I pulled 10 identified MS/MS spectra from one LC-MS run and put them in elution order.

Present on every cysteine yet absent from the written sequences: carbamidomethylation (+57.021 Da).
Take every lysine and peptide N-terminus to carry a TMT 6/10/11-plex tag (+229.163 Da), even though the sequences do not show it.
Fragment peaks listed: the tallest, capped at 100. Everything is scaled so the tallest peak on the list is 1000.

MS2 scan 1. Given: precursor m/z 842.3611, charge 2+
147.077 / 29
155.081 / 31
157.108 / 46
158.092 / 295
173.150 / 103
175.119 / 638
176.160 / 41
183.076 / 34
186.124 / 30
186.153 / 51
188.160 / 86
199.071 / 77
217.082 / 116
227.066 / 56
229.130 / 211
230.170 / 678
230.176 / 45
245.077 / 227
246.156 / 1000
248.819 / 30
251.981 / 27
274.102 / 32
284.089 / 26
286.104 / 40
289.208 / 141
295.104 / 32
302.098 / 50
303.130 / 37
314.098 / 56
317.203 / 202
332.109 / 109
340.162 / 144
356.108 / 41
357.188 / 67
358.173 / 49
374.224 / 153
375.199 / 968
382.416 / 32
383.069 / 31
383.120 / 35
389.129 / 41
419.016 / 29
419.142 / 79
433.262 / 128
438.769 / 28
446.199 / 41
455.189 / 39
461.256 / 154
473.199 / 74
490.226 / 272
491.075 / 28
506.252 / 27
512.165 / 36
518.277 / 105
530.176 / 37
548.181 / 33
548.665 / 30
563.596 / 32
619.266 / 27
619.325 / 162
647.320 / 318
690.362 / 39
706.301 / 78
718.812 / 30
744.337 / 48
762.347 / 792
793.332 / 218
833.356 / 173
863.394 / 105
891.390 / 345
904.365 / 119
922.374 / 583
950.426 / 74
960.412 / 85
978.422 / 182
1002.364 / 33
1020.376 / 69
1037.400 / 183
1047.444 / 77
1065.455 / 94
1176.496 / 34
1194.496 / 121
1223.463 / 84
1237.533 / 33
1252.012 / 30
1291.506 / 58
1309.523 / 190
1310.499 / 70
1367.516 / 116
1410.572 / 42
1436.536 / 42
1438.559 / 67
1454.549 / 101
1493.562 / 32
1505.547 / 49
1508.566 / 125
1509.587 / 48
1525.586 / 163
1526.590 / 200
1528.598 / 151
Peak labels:
m/z 157.108: y1-H2O+
m/z 158.092: y1-NH3+
m/z 175.119: y1+
m/z 199.071: internal ES-H2O
m/z 217.082: internal ES
m/z 227.066: internal ED-H2O
m/z 229.130: y2-NH3+
m/z 230.170: cleaved tag
m/z 245.077: internal ED
m/z 246.156: y2+
m/z 274.102: internal SGE
m/z 284.089: internal GED-H2O
m/z 289.208: a1+
m/z 302.098: internal GED
m/z 314.098: internal DES-H2O
m/z 317.203: b1+
m/z 332.109: internal DES
m/z 357.188: y3-H2O+
m/z 358.173: y3-NH3+
m/z 374.224: b2+
m/z 375.199: y3+
m/z 389.129: internal SGED
m/z 419.142: internal DESS
m/z 433.262: a3+
m/z 461.256: b3+
m/z 473.199: y4-NH3+
m/z 490.226: y4+
m/z 518.277: b4+
m/z 619.266: y5+
m/z 619.325: a5+
m/z 647.320: b5+
m/z 706.301: y6+
m/z 744.337: b6-H2O+
m/z 762.347: b6+
m/z 793.332: y7+
m/z 833.356: prec-H2O++
m/z 863.394: a7+
m/z 891.390: b7+
m/z 904.365: y8-H2O+
m/z 922.374: y8+
m/z 950.426: a8+
m/z 960.412: b8-H2O+
m/z 978.422: b8+
m/z 1020.376: y9-NH3+
m/z 1037.400: y9+
m/z 1047.444: b9-H2O+
m/z 1065.455: b9+
m/z 1176.496: b10-H2O+
m/z 1194.496: b10+
m/z 1223.463: y11+
m/z 1291.506: b11-H2O+
m/z 1309.523: b11+
m/z 1310.499: y12+
m/z 1367.516: y13+
m/z 1410.572: a12+
m/z 1438.559: b12+
Possible identities:
#1 SGSGEDESSEDEAR - secure
Matched intensity: 82%
Measured neutral mass: 1682.708 Da

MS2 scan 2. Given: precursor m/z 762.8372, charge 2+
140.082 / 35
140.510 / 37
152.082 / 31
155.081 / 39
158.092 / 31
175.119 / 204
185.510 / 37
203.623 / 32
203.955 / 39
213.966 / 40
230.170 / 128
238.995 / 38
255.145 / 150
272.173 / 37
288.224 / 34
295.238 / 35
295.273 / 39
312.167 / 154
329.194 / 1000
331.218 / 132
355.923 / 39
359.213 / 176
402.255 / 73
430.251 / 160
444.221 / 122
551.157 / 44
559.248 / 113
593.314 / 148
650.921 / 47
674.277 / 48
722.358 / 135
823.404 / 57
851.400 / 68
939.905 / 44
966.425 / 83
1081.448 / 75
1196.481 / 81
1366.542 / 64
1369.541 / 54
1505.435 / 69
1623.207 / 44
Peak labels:
m/z 155.081: internal GP
m/z 158.092: y1-NH3+
m/z 175.119: y1+
m/z 230.170: cleaved tag
m/z 255.145: y2-NH3+
m/z 272.173: y2+
m/z 312.167: y3-NH3+
m/z 329.194: y3+
m/z 331.218: a1+
m/z 359.213: b1+
m/z 402.255: a2+
m/z 430.251: b2+
m/z 444.221: y4+
m/z 559.248: y5+
m/z 593.314: b3+
m/z 674.277: y6+
m/z 722.358: b4+
m/z 823.404: a5+
m/z 851.400: b5+
m/z 966.425: b6+
m/z 1081.448: b7+
m/z 1196.481: b8+
Possible identities:
#1 EAYEEDDDGPR - secure
Matched intensity: 80%
Measured neutral mass: 1523.660 Da

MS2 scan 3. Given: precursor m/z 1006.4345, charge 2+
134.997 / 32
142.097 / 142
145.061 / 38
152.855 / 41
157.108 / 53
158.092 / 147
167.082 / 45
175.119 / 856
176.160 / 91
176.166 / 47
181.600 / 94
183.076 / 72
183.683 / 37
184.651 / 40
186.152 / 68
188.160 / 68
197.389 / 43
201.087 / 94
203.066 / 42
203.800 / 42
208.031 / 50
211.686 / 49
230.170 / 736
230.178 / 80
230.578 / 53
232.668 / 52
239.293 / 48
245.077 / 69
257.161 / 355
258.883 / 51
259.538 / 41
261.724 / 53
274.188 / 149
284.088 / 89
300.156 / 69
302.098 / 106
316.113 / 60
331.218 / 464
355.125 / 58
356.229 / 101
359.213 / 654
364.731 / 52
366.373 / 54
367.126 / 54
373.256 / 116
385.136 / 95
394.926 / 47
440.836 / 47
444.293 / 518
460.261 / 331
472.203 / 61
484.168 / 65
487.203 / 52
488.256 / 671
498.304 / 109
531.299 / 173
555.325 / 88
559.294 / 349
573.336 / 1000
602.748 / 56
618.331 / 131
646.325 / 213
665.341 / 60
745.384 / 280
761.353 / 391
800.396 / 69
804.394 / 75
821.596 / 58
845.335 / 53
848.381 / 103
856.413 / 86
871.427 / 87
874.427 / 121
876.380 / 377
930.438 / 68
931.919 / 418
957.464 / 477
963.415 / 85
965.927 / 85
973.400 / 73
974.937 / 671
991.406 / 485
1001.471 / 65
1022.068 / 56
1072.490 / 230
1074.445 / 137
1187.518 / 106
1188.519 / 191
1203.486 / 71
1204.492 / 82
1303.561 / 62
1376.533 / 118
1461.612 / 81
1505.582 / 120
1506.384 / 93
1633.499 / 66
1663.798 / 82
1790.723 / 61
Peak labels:
m/z 157.108: y1-H2O+
m/z 158.092: y1-NH3+
m/z 175.119: y1+
m/z 183.076: internal EA-H2O
m/z 201.087: internal EA
m/z 203.066: internal SD
m/z 230.170: cleaved tag
m/z 245.077: internal DE
m/z 257.161: y2-NH3+
m/z 274.188: y2+
m/z 284.088: internal EGD-H2O
m/z 300.156: internal EAV
m/z 302.098: internal EGD
m/z 316.113: internal DEA
m/z 331.218: a1+
m/z 356.229: y3-NH3+
m/z 359.213: b1+
m/z 373.256: y3+
m/z 444.293: y4+
m/z 460.261: a2+
m/z 488.256: b2+
m/z 531.299: a3+
m/z 555.325: y5-H2O+
m/z 559.294: b3+
m/z 573.336: y5+
m/z 618.331: a4+
m/z 646.325: b4+
m/z 745.384: y7+
m/z 761.353: b5+
m/z 848.381: a6+
m/z 856.413: y8-H2O+
m/z 874.427: y8+
m/z 876.380: b6+
m/z 957.464: y9-CH4SO+
m/z 963.415: a7+
m/z 973.400: b7-H2O+
m/z 991.406: b7+
m/z 1072.490: y10-CH4SO+
m/z 1074.445: b8-CH4SO+
m/z 1187.518: y11-CH4SO+
m/z 1203.486: b9-CH4SO+
m/z 1204.492: b9-CH4SO+ 13C
Possible identities:
#1 EEASDDDM[+15.9949]EGDEAVVR - secure
Matched intensity: 70%
Measured neutral mass: 2010.854 Da

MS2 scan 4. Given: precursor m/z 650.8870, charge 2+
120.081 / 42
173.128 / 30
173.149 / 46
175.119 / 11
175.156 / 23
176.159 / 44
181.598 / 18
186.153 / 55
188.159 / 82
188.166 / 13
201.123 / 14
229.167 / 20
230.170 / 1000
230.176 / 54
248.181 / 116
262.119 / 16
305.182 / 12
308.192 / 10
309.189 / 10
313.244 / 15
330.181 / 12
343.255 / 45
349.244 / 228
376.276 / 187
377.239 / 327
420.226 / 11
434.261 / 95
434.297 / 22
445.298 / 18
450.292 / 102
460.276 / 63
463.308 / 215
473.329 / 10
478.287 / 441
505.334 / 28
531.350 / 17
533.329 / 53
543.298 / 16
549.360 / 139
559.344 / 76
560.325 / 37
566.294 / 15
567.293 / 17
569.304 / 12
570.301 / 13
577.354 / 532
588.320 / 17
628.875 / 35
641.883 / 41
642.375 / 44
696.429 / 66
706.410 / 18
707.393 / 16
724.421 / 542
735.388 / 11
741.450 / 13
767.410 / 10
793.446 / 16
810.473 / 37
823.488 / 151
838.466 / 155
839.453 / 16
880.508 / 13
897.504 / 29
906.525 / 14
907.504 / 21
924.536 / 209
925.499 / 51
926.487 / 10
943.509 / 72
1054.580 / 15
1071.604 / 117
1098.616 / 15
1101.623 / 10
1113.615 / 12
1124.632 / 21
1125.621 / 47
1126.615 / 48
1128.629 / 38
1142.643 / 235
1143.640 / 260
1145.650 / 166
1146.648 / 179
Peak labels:
m/z 120.081: F immonium
m/z 173.128: internal TV-CO
m/z 201.123: internal TV
m/z 230.170: cleaved tag
m/z 262.119: internal FN
m/z 349.244: a1+
m/z 376.276: y1+
m/z 377.239: b1+
m/z 445.298: y2-H2O+
m/z 450.292: a2+
m/z 460.276: b2-H2O+
m/z 463.308: y2+
m/z 478.287: b2+
m/z 549.360: a3+
m/z 559.344: b3-H2O+
m/z 560.325: y3-NH3+
m/z 577.354: b3+
m/z 641.883: prec-H2O++
m/z 642.375: prec-NH3++
m/z 696.429: a4+
m/z 706.410: b4-H2O+
m/z 707.393: y4-NH3+
m/z 724.421: b4+
m/z 810.473: a5+
m/z 823.488: y5+
m/z 838.466: b5+
m/z 897.504: a6+
m/z 906.525: y6-H2O+
m/z 924.536: y6+
m/z 925.499: b6+
Possible identities:
#1 FTVFNSK - secure
Matched intensity: 68%
Measured neutral mass: 1299.759 Da

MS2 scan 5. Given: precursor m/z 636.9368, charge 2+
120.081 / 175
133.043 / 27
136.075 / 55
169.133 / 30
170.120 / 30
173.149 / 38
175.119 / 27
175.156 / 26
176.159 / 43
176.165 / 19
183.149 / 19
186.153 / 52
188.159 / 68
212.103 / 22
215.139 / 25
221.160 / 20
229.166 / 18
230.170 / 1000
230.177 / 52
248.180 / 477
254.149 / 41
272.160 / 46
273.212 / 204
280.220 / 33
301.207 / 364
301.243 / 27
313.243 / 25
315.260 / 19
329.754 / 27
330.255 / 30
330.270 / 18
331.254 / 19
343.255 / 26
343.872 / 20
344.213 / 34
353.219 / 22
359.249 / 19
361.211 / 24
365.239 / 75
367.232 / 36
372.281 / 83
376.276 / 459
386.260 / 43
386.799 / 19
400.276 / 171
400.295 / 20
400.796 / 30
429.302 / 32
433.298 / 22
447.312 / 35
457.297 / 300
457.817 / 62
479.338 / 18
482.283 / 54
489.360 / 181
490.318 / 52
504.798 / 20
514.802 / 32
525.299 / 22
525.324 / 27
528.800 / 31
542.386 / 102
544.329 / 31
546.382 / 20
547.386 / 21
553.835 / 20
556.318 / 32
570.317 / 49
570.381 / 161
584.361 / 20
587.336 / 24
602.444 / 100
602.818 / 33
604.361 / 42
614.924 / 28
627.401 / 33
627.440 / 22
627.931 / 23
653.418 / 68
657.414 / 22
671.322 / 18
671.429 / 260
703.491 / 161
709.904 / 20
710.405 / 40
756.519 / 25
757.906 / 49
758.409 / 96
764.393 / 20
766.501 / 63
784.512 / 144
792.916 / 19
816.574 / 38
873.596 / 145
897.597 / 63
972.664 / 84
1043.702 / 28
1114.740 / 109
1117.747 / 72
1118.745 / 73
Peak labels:
m/z 215.139: internal IT
m/z 230.170: cleaved tag
m/z 254.149: internal GIT-H2O
m/z 272.160: internal GIT
m/z 273.212: a1+
m/z 301.207: b1+
m/z 359.249: y1-NH3+
m/z 372.281: a2+
m/z 376.276: y1+
m/z 400.276: b2+
m/z 429.302: a3+
m/z 457.297: b3+
m/z 489.360: y2+
m/z 542.386: a4+
m/z 570.381: b4+
m/z 602.444: y3+
m/z 627.931: prec-H2O++
m/z 653.418: b5-H2O+
m/z 671.429: b5+
m/z 703.491: y4+
m/z 756.519: a6+
m/z 766.501: b6-H2O+
m/z 784.512: b6+
m/z 816.574: y5+
m/z 873.596: y6+
m/z 897.597: b7+
m/z 972.664: y7+
Possible identities:
#1 AVGITLIK - secure
Matched intensity: 59%
Measured neutral mass: 1271.859 Da

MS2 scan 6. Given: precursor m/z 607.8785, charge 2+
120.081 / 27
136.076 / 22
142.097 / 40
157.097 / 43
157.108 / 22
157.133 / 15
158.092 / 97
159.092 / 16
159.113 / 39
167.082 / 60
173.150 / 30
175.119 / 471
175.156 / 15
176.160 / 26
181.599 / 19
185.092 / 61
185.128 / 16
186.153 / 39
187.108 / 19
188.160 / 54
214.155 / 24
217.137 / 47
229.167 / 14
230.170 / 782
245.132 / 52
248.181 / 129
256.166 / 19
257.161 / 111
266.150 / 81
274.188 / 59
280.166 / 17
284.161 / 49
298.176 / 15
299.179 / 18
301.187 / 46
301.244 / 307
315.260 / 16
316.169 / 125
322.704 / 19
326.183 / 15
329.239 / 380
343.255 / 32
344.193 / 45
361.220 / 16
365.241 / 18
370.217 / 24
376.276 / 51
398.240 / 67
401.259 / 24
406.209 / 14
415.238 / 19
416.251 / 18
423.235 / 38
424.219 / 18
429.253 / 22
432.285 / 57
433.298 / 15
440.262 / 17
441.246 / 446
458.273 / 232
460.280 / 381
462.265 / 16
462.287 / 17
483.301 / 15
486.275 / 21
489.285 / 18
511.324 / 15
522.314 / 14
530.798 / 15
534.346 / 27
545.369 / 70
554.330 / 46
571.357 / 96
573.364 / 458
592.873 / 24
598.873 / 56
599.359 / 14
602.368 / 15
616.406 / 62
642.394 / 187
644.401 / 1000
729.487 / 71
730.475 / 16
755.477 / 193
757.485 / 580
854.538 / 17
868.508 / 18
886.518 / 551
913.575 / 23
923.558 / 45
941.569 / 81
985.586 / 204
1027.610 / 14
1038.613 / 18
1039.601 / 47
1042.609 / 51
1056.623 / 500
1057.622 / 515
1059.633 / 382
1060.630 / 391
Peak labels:
m/z 157.097: internal PS-CO
m/z 157.108: y1-H2O+
m/z 157.133: internal LA-CO
m/z 158.092: y1-NH3+
m/z 159.113: internal SV-CO
m/z 167.082: internal PS-H2O
m/z 175.119: y1+
m/z 185.092: internal PS
m/z 185.128: internal LA
m/z 187.108: internal SV
m/z 217.137: internal ML-CO
m/z 230.170: cleaved tag
m/z 245.132: internal ML
m/z 257.161: y2-NH3+
m/z 266.150: internal PSV-H2O
m/z 274.188: y2+
m/z 280.166: internal LPS-H2O
m/z 284.161: internal PSV
m/z 298.176: internal LPS
m/z 301.244: a1+
m/z 316.169: internal MLA
m/z 329.239: b1+
m/z 344.193: y3-NH3+
m/z 361.220: y3+
m/z 429.253: internal MLAL
m/z 432.285: a2+
m/z 440.262: y4-H2O+
m/z 441.246: y4-NH3+
m/z 458.273: y4+
m/z 460.280: b2+
m/z 545.369: a3+
m/z 554.330: y5-NH3+
m/z 571.357: y5+
m/z 573.364: b3+
m/z 598.873: prec-H2O++
m/z 599.359: prec-NH3++
m/z 616.406: a4+
m/z 642.394: y6+
m/z 644.401: b4+
m/z 729.487: a5+
m/z 755.477: y7+
m/z 757.485: b5+
m/z 854.538: b6+
m/z 868.508: y8-H2O+
m/z 886.518: y8+
m/z 913.575: a7+
m/z 923.558: b7-H2O+
m/z 941.569: b7+
Possible identities:
#1 VMLALPSVR - secure
Matched intensity: 70%
Measured neutral mass: 1213.742 Da

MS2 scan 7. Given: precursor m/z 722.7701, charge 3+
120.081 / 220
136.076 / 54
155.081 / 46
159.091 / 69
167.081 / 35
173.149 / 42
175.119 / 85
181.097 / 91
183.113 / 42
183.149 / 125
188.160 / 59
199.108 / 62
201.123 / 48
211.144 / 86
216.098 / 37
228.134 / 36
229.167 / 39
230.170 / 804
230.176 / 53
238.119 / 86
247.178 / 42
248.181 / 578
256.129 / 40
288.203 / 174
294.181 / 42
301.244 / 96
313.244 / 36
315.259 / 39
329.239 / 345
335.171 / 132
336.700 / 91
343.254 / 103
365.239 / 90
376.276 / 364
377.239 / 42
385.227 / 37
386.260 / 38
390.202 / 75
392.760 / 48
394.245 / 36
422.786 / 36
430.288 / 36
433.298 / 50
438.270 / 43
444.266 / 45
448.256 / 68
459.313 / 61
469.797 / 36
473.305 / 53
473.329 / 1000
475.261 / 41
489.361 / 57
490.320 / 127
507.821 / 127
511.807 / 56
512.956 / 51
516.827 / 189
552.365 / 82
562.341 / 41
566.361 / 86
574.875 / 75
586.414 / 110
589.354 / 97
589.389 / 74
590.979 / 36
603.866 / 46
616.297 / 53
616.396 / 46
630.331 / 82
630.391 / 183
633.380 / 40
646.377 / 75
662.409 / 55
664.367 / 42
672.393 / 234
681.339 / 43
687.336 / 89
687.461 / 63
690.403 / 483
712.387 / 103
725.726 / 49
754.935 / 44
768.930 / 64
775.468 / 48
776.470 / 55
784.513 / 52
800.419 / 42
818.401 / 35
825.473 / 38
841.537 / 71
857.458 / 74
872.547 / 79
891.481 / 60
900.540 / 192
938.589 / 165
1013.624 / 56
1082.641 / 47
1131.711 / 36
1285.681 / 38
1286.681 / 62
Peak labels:
m/z 136.076: Y immonium
m/z 230.170: cleaved tag
m/z 238.119: internal GPT-H2O
m/z 256.129: internal GPT
m/z 301.244: a1+
m/z 329.239: b1+
m/z 376.276: y1+
m/z 392.760: y5++
m/z 469.797: y7++
m/z 473.329: y2+
m/z 586.414: y3+
m/z 589.354: b3+
m/z 662.409: a4+
m/z 672.393: b4-H2O+
m/z 687.461: y4+
m/z 690.403: b4+
m/z 784.513: y5+
m/z 841.537: y6+
m/z 872.547: a6+
m/z 900.540: b6+
m/z 938.589: y7+
m/z 1013.624: b7+
m/z 1082.641: b8-H2O+
Possible identities:
#1 VPYTPLLSQPGPTLPK - secure
Matched intensity: 45%
Measured neutral mass: 2165.288 Da

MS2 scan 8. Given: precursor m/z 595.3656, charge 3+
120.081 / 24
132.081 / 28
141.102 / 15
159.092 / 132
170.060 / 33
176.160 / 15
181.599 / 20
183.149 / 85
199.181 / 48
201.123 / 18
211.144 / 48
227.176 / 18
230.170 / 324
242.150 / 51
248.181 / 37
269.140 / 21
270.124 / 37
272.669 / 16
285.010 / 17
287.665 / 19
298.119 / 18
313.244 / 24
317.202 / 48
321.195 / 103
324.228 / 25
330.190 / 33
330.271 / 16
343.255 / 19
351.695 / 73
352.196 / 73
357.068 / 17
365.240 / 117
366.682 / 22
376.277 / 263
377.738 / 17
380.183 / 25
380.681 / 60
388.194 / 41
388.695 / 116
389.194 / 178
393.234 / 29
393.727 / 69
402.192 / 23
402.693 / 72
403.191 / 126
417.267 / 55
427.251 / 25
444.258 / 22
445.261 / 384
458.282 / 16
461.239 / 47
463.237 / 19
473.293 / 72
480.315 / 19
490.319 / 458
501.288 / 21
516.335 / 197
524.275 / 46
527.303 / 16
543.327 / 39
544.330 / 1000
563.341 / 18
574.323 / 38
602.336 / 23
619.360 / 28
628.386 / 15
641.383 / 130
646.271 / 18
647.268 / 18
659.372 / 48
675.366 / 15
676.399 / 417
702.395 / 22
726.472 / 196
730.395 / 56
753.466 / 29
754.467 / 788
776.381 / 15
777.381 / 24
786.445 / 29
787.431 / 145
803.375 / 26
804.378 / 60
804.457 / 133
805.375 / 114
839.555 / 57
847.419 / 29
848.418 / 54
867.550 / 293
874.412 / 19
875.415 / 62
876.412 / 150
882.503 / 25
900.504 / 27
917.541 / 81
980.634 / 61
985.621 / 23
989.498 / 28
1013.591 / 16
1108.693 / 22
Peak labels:
m/z 159.092: W immonium
m/z 183.149: internal PI-CO
m/z 199.181: internal II-CO
m/z 211.144: internal PI
m/z 227.176: internal II
m/z 230.170: cleaved tag
m/z 242.150: internal LQ
m/z 317.202: b1+
m/z 324.228: internal PII
m/z 330.190: y3-NH3++
m/z 376.277: y1+
m/z 417.267: a2+
m/z 427.251: b2-H2O+
m/z 445.261: b2+
m/z 473.293: y2-NH3+
m/z 490.319: y2+
m/z 516.335: a3+
m/z 527.303: b3-NH3+
m/z 544.330: b3+
m/z 641.383: b4+
m/z 659.372: y3-NH3+
m/z 676.399: y3+
m/z 726.472: a5+
m/z 754.467: b5+
m/z 786.445: y4-H2O+
m/z 787.431: y4-NH3+
m/z 804.457: y4+
m/z 839.555: a6+
m/z 867.550: b6+
m/z 917.541: y5+
m/z 980.634: b7+
m/z 1013.591: y6-NH3+
m/z 1108.693: b8+
Possible identities:
#1 SQVPIILQWNK - secure
Matched intensity: 68%
Measured neutral mass: 1783.075 Da

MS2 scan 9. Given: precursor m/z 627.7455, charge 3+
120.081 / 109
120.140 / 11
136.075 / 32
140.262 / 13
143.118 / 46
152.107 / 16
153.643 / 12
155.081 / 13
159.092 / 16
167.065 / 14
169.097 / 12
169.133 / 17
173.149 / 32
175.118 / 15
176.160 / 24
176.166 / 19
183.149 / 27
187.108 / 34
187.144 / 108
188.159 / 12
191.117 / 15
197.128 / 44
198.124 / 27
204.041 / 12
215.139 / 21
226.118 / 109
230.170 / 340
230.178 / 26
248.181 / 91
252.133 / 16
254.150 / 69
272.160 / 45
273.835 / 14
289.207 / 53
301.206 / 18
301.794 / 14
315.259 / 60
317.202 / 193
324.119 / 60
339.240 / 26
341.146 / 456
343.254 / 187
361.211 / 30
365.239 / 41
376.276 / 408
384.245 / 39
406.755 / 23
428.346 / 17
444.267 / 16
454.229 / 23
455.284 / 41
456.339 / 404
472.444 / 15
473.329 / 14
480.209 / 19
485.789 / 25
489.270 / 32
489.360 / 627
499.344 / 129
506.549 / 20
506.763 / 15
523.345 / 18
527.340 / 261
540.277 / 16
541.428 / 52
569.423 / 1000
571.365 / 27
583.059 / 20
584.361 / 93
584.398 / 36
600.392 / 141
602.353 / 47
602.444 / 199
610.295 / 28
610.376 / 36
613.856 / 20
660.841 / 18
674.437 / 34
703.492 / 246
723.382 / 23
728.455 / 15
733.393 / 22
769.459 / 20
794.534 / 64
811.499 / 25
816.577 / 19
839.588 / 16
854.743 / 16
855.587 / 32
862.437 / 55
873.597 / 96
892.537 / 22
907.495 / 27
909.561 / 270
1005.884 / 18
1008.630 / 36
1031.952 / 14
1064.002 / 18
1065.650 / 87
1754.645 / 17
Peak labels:
m/z 187.144: internal LT-CO
m/z 197.128: internal LT-H2O
m/z 198.124: internal PQ-CO
m/z 215.139: internal LT
m/z 226.118: internal PQ
m/z 230.170: cleaved tag
m/z 254.150: internal GLT-H2O
m/z 272.160: internal GLT
m/z 315.259: a1+
m/z 341.146: internal PQD
m/z 343.254: b1+
m/z 376.276: y1+
m/z 428.346: a2+
m/z 454.229: internal IPQD
m/z 456.339: b2+
m/z 489.360: y2+
m/z 541.428: a3+
m/z 569.423: b3+
m/z 602.444: y3+
m/z 703.492: y4+
m/z 794.534: b5+
m/z 816.577: y5+
m/z 855.587: y6-H2O+
m/z 873.597: y6+
m/z 892.537: b6-NH3+
m/z 909.561: b6+
m/z 1008.630: b7+
m/z 1065.650: b8+
Possible identities:
#1 IIIPQDVGLTILK - secure
Matched intensity: 66%
Measured neutral mass: 1880.215 Da

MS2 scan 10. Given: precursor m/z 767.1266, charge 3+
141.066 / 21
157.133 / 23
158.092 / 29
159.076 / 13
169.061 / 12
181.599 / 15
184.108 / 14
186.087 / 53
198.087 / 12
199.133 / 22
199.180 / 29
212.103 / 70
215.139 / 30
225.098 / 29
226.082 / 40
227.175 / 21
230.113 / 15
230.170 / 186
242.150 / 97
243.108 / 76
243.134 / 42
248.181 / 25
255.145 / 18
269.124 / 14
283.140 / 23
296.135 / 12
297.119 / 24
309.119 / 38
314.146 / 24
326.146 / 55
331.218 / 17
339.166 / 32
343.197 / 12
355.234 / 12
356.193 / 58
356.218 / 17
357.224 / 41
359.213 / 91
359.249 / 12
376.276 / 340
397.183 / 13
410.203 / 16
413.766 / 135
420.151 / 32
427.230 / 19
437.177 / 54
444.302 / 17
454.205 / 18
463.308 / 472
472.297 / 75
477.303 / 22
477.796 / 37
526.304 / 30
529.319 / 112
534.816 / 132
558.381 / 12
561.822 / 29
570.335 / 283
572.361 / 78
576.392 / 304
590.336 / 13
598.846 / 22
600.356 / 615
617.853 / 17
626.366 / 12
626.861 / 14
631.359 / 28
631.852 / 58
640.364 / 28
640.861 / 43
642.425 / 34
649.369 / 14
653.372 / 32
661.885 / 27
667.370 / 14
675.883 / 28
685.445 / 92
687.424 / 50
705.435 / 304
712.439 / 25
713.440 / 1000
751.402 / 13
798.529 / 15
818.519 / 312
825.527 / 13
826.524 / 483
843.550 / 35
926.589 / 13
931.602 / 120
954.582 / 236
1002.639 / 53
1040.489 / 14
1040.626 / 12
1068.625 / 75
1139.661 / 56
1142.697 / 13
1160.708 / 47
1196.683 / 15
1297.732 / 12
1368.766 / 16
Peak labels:
m/z 141.066: internal GT-H2O
m/z 158.092: internal NA-CO
m/z 159.076: internal GT
m/z 186.087: internal NA
m/z 199.180: internal IL-CO
m/z 212.103: internal AGT-H2O
m/z 215.139: internal LE-CO
m/z 227.175: internal IL
m/z 230.113: internal AGT
m/z 230.170: cleaved tag
m/z 242.150: internal LQ
m/z 243.108: internal QN
m/z 243.134: internal LE
m/z 314.146: internal QNA
m/z 331.218: a1+
m/z 343.197: internal GTAI
m/z 355.234: internal ILQ
m/z 356.193: internal LQN
m/z 356.218: internal ILE
m/z 359.213: b1+
m/z 359.249: y1-NH3+
m/z 376.276: y1+
m/z 427.230: internal LQNA
m/z 444.302: a2+
m/z 463.308: y2+
m/z 472.297: b2+
m/z 529.319: b3+
m/z 558.381: y3-H2O+
m/z 572.361: a4+
m/z 576.392: y3+
m/z 600.356: b4+
m/z 685.445: a5+
m/z 687.424: y4-H2O+
m/z 705.435: y4+
m/z 713.440: b5+
m/z 798.529: a6+
m/z 818.519: y5+
m/z 826.524: b6+
m/z 926.589: a7+
m/z 931.602: y6+
m/z 954.582: b7+
m/z 1002.639: y7+
m/z 1040.626: a8+
m/z 1068.625: b8+
m/z 1139.661: b9+
m/z 1142.697: y9-H2O+
m/z 1160.708: y9+
m/z 1196.683: b10+
m/z 1297.732: b11+
m/z 1368.766: b12+
Possible identities:
#1 EIGAILQNAGTAILELSK - secure
Matched intensity: 77%
Measured neutral mass: 2298.358 Da

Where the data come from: Derived from Rattus norvegicus. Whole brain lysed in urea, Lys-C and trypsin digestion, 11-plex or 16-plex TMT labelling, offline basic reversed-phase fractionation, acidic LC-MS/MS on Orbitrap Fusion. Sample details: material: whole brain. The digest was prepared with trypsin. Acquisition: HCD on Orbitrap Fusion.